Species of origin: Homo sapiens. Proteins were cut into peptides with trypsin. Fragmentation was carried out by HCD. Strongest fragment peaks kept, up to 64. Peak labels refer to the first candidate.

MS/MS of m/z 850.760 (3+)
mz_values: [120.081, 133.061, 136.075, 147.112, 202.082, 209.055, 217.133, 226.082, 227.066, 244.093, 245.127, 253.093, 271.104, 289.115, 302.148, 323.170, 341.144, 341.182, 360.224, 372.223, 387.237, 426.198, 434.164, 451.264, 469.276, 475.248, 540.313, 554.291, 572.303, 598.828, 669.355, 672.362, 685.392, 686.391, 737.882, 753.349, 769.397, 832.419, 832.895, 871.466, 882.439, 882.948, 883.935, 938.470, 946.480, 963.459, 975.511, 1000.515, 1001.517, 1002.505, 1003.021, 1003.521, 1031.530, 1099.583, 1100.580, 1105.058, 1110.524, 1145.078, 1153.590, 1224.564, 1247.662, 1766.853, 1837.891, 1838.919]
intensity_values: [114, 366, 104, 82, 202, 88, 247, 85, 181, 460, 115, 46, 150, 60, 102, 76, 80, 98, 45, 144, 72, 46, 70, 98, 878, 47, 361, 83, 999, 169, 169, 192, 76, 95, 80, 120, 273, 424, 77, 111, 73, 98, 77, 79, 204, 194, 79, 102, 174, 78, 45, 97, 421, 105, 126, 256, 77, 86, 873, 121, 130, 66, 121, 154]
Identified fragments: {"147.112": "y1 +K", "372.223": "y4 +PGA", "469.276": "y5 +P", "540.313": "y6 +A", "669.355": "y7 +E", "832.419": "y8 +Y", "963.459": "y9 +M", "1110.524": "y10 +F", "1224.564": "y11 +N", "1002.505": "y18-NH3^2", "323.170": "int(APPG)", "120.081": "F immonium", "136.075": "Y immonium"}
Suggested sequence: LLMGDERVKNGLNFMYEAPPGAK, probability 0.90
Mods: none | Molecular formula: C113H180N30O33S2 | Calculated mass: 2549.2771 Da | From protein: Corepressor interacting with RBPJ 1 (CIR1, Q86X95) | Residues: 57-79 | Organism: Homo sapiens